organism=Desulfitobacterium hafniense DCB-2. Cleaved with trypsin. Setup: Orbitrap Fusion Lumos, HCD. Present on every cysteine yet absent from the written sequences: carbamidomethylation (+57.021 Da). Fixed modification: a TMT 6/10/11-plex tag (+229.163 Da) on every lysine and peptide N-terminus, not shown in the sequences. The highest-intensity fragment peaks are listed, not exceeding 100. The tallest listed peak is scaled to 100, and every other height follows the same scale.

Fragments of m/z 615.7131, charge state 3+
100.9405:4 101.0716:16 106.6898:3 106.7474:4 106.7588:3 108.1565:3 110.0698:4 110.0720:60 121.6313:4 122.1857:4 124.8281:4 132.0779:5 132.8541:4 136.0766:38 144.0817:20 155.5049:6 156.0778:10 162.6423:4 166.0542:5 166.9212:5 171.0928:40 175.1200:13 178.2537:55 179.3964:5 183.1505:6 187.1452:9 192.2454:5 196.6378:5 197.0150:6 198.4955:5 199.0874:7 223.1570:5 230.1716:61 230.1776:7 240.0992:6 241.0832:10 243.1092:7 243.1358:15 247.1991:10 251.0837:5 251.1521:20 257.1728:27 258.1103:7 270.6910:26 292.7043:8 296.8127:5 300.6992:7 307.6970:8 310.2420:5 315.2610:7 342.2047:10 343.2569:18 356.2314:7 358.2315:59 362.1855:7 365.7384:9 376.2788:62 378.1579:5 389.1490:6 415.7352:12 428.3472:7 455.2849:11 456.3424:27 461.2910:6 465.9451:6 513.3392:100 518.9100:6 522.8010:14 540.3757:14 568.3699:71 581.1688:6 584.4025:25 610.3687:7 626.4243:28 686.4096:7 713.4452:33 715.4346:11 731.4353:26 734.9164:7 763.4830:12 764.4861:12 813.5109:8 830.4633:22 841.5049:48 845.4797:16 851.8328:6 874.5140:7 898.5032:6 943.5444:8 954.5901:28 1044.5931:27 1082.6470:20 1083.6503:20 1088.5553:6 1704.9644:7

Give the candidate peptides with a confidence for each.
IIQEQLQHLHK (high, 99%)

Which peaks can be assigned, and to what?
376.28,y1
513.34,y2
257.17,y2++
626.42,y3
763.48,y4
343.26,b1
456.34,b2
584.40,b3
713.45,b4
841.50,b5
954.59,b6
1082.65,b7
874.51,y5-NH3
315.26,a1
428.35,a2
813.51,a5
101.07,immonium Q
110.07,immonium H
230.17,tag ion
1083.65,b7 M+1